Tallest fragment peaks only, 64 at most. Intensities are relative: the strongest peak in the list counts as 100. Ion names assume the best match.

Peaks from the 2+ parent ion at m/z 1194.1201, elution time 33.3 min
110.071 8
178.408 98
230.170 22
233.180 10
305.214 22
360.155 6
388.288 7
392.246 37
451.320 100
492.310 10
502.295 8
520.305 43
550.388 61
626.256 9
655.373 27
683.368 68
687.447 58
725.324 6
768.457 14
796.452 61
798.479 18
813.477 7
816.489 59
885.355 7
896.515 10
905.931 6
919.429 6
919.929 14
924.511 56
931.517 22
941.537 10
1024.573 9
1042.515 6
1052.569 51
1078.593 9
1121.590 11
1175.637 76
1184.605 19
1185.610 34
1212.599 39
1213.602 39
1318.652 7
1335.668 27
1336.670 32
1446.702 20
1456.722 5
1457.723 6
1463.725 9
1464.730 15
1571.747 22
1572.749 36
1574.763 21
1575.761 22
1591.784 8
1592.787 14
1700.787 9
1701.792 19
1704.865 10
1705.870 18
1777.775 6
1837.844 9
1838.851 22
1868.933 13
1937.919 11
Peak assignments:
  451.320 y(1)
  1175.637 y(7)
  683.368 b(3)
  796.452 b(4)
  550.388 y(2)
  816.489 y(4)
  687.447 y(3)
  924.511 b(5)
  1052.569 b(6)
  520.305 b(2)
  1213.602 b(7) M+1
  1212.599 b(7)
  392.246 b(1)
  1572.749 b(10) M+1
  1185.610 prec-NH3++
  1336.670 y(8) M+1
  1335.668 y(8)
  655.373 a(3)
  1575.761 y(10)-NH3 M+1
  1571.747 b(10)
  305.214 whole tag
  931.517 y(5)
  1574.763 y(10)-NH3
  1446.702 y(9)-NH3
  1184.605 a(7)
  798.479 y(4)-H2O
  1705.870 y(11) M+1
  1464.730 y(9) M+1
  1592.787 y(10) M+1
  768.457 a(4)
  492.310 a(2)
  1704.865 y(11)
  896.515 a(5)
  1463.725 y(9)
  1700.787 b(11)
  1078.593 y(6)
  626.256 int. PFDEH
  1837.844 b(12)
  1024.573 a(6)
  110.071 imm. H
  1591.784 y(10)
  502.295 b(2)-H2O
  1318.652 y(8)-NH3
  1457.723 b(9) M+1
  919.429 b(12)++
  360.155 int. PFD
  725.324 int. PFDEHV
  1456.722 b(9)
Sequences that fit: {"[TMTpro]-SQYLQQC[Carbamidomethyl]PFDEHVK[TMTpro]": "99%"}
Chemical formula: C94[13C]14H165N23[15N]4O31S
Monoisotopic mass: 2386.2237 Da
Intensity explained: 83%
Bond coverage: 13 of 13
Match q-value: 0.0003
Species: Bos taurus
Precursor neutral mass: 2386.226 Da
Order not shown by the fragments: none

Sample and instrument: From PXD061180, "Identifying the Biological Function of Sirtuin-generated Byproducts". Species of origin: Homo sapiens. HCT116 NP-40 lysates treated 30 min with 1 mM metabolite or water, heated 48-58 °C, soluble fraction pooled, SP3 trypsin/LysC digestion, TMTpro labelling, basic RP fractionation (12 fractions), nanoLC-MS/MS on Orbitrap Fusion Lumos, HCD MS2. Conditions of this sample: strain: HCT116; material: cell lysate; extract: soluble fraction after 48-58 °C heat gradient; multiplexed treatments: water control, O-acetyl-ADP-ribose, ADP-ribose, nicotinamide, NAD, AMP (1 mM each). Protein cleavage by trypsin. For these measurements the instrument was Orbitrap Fusion Lumos and fragmentation was done by HCD.